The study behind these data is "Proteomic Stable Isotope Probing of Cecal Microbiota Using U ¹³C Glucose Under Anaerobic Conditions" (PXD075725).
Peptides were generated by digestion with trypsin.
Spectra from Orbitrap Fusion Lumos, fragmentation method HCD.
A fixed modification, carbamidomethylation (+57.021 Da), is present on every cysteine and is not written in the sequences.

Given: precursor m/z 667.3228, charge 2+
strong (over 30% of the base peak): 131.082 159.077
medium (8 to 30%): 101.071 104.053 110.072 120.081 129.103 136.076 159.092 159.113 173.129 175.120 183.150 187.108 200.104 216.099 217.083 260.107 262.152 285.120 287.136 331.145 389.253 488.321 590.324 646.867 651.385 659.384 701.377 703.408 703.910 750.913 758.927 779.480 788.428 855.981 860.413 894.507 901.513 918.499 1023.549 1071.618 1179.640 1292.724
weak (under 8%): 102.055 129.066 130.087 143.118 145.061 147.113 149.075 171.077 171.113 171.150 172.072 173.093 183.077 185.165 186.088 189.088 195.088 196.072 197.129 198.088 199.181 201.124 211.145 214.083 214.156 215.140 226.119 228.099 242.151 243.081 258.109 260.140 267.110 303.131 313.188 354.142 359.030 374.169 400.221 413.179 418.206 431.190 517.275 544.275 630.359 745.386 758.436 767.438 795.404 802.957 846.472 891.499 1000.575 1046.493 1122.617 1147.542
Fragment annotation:
mz,ion
175.12,y1 +R
418.21,y3 +NE
517.28,y4 +V
630.36,y5 +I
745.39,y6 +D
860.41,y7 +D
1046.49,y8 +W
1147.54,y9 +T
187.11,b2 +SV
287.14,y2-17
159.11,a2
102.06,imm(E)
159.09,imm(W)
Sequences that fit: {"SVTWDDIVNER": "90%"}
Formula: C57H88N16O21
Intensity explained: 12%
Precursor neutral mass: 1332.631 Da
Stretches of unproven order: S1-V2, N9-E10